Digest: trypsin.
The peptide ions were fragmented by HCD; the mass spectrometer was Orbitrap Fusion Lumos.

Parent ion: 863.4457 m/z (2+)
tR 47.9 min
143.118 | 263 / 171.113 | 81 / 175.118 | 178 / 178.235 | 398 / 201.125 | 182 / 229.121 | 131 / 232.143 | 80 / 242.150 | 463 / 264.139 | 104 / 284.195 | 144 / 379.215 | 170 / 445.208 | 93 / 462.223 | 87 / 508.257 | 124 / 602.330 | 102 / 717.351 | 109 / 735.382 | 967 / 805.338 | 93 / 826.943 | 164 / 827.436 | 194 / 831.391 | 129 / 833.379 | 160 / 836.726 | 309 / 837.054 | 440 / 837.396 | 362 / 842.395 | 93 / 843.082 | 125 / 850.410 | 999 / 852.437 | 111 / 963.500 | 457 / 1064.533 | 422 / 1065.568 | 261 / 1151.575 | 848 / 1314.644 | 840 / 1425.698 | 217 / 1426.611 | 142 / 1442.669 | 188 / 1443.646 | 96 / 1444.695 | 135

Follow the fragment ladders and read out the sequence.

The precursor, m/z 863.4457 with charge state 2+, has neutral mass 1724.877 Da.

y series, read from the C-terminus, starting from water plus a proton (19.018):
y1 175.118: +156.100 = R
y2 232.143: +57.025 = G
y3 379.215: +147.072 = F
y4 508.257: +129.042 = E
y6 735.382: +227.125 = a mass that would fit A + R, or L/I + N, or Q + V
y7 850.410: +115.028 = a gap consistent with D
y8 963.500: +113.090 = L/I
y9 1064.533: +101.033 = T
y10 1151.575: +87.042 = S
y11 1314.644: +163.069 = Y
Whole peptide (MH+) minus the last y ion: 411.24 = a stretch that the mass alone does not identify

Reading the b ions from the N-terminus, with a proton (1.007) as the start:
b2 171.113: +170.106 = a mass that would fit A + V, or G + L/I
b3 284.195: +113.082 = L/I

b 284.195 plus y 1314.644 differs from the neutral mass plus two protons by 128.05 = Q

These steps get as far as (170.106 Da)LQYSTL(115.028 Da)(227.125 Da)EFGR, leaving the gaps open. Mass does not tell L from I, so L stands for either.

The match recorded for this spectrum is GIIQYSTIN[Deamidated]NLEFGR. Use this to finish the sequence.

GI weighs 170.106, for the gap of 170.106.
N[Deamidated] weighs 115.027, for the gap of 115.028.
NL weighs 227.127, for the gap of 227.125.
Whole peptide: calculated 1724.873 Da, measured 1724.877.

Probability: 98%
Annotated peaks: {"143.118": "a2", "171.113": "b2", "175.118": "y1", "201.125": "int(IN[Deamidated]-CO)", "229.121": "int(IN[Deamidated])", "232.143": "y2", "242.150": "int(IQ)", "284.195": "b3", "379.215": "y3", "508.257": "y4", "735.382": "y6", "833.379": "y7-NH3", "850.410": "y7", "963.500": "y8", "1064.533": "y9", "1151.575": "y10", "1314.644": "y11", "1425.698": "y12-NH3", "1442.669": "y12"}